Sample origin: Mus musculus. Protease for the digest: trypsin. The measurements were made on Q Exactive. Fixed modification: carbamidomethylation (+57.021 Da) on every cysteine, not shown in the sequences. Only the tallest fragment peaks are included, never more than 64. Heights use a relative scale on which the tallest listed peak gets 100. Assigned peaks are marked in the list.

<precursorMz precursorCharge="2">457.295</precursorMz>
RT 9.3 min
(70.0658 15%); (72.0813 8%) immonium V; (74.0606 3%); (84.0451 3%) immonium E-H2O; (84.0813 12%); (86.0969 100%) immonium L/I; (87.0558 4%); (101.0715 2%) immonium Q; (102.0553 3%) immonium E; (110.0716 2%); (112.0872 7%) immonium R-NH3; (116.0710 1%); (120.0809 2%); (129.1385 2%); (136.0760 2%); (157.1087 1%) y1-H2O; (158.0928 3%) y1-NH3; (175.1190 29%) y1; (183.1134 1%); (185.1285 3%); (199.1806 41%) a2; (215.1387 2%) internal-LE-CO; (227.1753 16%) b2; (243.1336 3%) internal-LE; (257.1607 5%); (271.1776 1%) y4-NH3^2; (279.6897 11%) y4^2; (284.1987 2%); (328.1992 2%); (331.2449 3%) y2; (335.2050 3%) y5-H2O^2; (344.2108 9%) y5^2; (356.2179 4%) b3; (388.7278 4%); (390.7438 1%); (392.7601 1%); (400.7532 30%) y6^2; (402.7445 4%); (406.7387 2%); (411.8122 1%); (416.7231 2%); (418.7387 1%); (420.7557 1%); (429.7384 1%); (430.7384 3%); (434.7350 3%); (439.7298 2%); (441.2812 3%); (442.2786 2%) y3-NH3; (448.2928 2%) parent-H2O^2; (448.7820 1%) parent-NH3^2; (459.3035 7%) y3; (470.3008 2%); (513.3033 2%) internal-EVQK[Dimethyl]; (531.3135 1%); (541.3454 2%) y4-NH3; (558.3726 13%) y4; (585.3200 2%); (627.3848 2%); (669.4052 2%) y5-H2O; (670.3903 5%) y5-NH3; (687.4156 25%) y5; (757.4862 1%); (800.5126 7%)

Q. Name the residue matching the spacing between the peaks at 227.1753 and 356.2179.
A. The gap comes to 129.0426. The residue that fits is glutamate (E), residue mass 129.0426.

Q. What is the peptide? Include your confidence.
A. LLEVQK[Dimethyl]R (0.90)

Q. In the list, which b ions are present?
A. b2 and b3.

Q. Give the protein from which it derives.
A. Argininosuccinate lyase (Asl, Q91YI0), residues 187 to 193.

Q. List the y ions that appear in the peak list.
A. y1, y2, y3, y4, y5 and y6.